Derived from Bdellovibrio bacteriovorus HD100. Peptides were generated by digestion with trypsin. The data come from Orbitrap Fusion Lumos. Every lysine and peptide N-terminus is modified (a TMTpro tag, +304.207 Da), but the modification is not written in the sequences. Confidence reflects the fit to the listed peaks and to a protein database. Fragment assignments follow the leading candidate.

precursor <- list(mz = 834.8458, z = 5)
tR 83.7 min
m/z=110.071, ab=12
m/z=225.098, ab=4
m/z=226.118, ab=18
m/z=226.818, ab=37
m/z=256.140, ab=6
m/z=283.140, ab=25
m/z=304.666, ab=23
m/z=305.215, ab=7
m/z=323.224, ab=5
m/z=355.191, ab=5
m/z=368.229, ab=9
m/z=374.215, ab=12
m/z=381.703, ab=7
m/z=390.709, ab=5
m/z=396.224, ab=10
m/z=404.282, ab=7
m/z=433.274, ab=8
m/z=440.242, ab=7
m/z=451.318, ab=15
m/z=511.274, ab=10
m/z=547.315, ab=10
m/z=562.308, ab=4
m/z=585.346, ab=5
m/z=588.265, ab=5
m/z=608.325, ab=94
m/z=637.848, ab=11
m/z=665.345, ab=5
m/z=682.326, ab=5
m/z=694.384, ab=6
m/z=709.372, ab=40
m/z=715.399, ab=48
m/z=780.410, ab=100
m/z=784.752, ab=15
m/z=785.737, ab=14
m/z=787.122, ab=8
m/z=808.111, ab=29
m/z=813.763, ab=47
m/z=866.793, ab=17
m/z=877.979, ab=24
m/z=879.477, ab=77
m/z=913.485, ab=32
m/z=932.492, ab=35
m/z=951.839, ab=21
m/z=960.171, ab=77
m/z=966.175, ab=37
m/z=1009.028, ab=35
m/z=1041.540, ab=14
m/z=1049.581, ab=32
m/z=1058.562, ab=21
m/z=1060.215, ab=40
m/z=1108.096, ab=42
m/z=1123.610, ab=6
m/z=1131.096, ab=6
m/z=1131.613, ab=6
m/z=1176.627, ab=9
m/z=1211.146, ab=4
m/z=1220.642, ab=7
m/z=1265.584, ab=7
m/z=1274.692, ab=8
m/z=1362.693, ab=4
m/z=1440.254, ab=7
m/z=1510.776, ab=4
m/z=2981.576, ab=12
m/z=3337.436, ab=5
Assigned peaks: 110.071 = imm(H), 225.098 = internal-HS, 226.118 = internal-PQ, 256.140 = y4(2+), 283.140 = internal-PQG, 304.666 = y5(2+), 305.215 = intact tag, 355.191 = y6(2+), 374.215 = y3, 381.703 = y7-H2O(2+), 390.709 = y7(2+), 396.224 = internal-PQGI, 433.274 = b1, 440.242 = y8(2+), 511.274 = y4, 547.315 = b2, 588.265 = internal-PLDFD, 608.325 = y5, 637.848 = y12(2+), 694.384 = b3, 709.372 = y6, 715.399 = b7(2+), 780.410 = y7, 784.752 = b15(3+), 813.763 = b16(3+), 877.979 = b10(2+), 879.477 = y8, 913.485 = b18(3+), 932.492 = b19(3+), 966.175 = b20(3+), 1009.028 = b12(2+), 1049.581 = y10, 1058.562 = b13(2+), 1060.215 = b23(3+), 1108.096 = b14(2+), 1176.627 = b15(2+), 1211.146 = b16-H2O(2+), 1220.642 = b28(3+), 1274.692 = y12, 1362.693 = y25-NH3(2+), 1440.254 = b20-NH3(2+)
Likeliest peptide: QNFSTDKPLDFDVVHSWLGTPQGIVATPHAQR (prob. 0.99)
Calculated monoisotopic mass: 4169.1944 Da | Precursor error: -0.4 ppm | Bond coverage: 21 of 31 | Source protein: GTP cyclohydrolase FolE2 (folE2, Q6MKE9) | Protein positions: 172-203 | Taxon: Bdellovibrio bacteriovorus | Residues whose order the peaks leave open: S4-K7, P8-D10, F11-D12, W17-L18, P21-Q22, A30-R32